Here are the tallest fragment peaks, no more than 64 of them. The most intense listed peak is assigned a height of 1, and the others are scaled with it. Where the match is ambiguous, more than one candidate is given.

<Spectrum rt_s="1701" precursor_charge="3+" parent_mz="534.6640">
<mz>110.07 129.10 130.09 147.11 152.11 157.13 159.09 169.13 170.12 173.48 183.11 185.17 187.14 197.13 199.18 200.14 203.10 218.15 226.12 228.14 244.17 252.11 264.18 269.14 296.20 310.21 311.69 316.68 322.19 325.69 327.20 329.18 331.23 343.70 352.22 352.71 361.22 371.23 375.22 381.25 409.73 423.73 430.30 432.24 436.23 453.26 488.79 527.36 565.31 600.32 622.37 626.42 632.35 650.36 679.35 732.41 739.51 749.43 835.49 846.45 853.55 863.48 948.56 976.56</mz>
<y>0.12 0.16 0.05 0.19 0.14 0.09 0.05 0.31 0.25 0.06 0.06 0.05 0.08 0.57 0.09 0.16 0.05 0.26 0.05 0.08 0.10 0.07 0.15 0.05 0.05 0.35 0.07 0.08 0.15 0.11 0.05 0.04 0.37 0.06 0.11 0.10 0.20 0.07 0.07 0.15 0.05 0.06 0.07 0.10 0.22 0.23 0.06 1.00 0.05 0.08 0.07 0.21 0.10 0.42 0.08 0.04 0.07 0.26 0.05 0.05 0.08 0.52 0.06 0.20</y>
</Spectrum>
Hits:
  AIHNK(hib)VNIVPVIAK 90%
Elemental formula: C74H128N20O19
Explained intensity: 76%
Bond coverage: 11 of 13
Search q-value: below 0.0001
Organism: Mus musculus
Stretches of unproven order: A1-H3
Explained peaks: y1 (147.11), y2 (218.15), y3 (331.23), y4 (430.30), y5 (527.36), y5++ (264.18), y6 (626.42), y7 (739.51), y8 (853.55), b3 (322.19), b4 (436.23), b5 (650.36), b5++ (325.69), b6 (749.43), b7 (863.48), b7++ (432.24), b8 (976.56), b8++ (488.79), y1-H2O (129.10), y1-NH3 (130.09), y2-H2O (200.14), b5-H2O (632.35), b5-H2O++ (316.68), b6-NH3 (732.41), b7-NH3 (846.45), b7-NH3++ (423.73), a2 (157.13), a5 (622.37), VP-CO internal (169.13), VP internal (197.13), NI internal (228.14), HN internal (252.11), VPV internal (296.20), IVP internal (310.21), VNI internal (327.20), NK(hib) internal (329.18), PVIA internal (381.25), HNK(hib)V internal (565.31), Imm-H (110.07)

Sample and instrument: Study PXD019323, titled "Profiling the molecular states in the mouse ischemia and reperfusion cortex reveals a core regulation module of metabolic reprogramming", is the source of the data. The sample under study is from Mus musculus. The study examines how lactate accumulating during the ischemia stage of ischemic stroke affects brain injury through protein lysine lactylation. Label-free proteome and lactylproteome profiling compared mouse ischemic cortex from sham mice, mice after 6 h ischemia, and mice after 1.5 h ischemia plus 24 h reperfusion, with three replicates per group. Brain tissue lysed in 8 M urea, reduced, alkylated, trypsin digested; lactylpeptides enriched with pan anti-lactyllysine antibody beads; nanoLC (EASY-nLC 1000, 15 cm C18) on Q Exactive Plus, DDA top 12. For digestion, trypsin was used. Tandem mass spectra were obtained on Q Exactive Plus by means of HCD fragmentation.